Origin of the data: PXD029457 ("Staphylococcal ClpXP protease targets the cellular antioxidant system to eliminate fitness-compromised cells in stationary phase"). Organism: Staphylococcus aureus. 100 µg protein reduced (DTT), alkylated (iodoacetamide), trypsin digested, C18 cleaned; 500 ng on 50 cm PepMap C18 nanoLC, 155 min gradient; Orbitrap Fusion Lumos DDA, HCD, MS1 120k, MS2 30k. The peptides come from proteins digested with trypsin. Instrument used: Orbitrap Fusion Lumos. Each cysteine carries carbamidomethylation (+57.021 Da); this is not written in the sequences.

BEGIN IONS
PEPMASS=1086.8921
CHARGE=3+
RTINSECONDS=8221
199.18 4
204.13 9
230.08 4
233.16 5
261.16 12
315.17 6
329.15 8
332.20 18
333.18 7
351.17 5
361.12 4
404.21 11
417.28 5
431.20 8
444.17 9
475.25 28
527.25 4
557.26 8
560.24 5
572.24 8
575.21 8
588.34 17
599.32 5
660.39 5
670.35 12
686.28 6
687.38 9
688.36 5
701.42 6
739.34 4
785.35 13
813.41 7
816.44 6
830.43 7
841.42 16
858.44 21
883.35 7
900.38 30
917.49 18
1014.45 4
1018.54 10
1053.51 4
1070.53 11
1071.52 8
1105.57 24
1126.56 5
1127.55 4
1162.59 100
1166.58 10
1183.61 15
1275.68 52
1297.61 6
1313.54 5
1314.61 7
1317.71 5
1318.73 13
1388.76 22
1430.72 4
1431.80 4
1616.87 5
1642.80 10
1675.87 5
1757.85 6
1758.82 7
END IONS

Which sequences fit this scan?
* IFAIGNAGNPDIMDNVDIIIGSTTDIIAAEGK (prob. 0.99)

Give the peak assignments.
* 204.13 = y2
* 230.08 = internal-DN
* 233.16 = a2
* 261.16 = b2
* 315.17 = y3-H2O
* 329.15 = internal-DNV
* 332.20 = b3
* 333.18 = y3
* 361.12 = internal-MDN
* 404.21 = y4
* 444.17 = internal-DNVD
* 475.25 = y5
* 572.24 = internal-PDIMD
* 588.34 = y6
* 599.32 = b6-NH3
* 670.35 = b7-NH3
* 686.28 = internal-PDIMDN
* 687.38 = b7
* 701.42 = y7
* 816.44 = y8
* 841.42 = b9-NH3
* 858.44 = b9
* 917.49 = y9
* 1018.54 = y10
* 1053.51 = b11-NH3
* 1070.53 = b11
* 1105.57 = y11
* 1162.59 = y12
* 1166.58 = b12-NH3
* 1183.61 = b12
* 1275.68 = y13
* 1297.61 = b13-NH3
* 1388.76 = y14
* 1616.87 = y16
* 1642.80 = b16

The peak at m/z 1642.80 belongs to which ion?
The annotation at m/z 1642.80 is b16, which stands for the first 16 residues (IFAIGNAGNPDIMDNV), charge 1+.

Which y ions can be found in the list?
y2, y3, y4, y5, y6, y7, y8, y9, y10, y11, y12, y13, y14 and y16.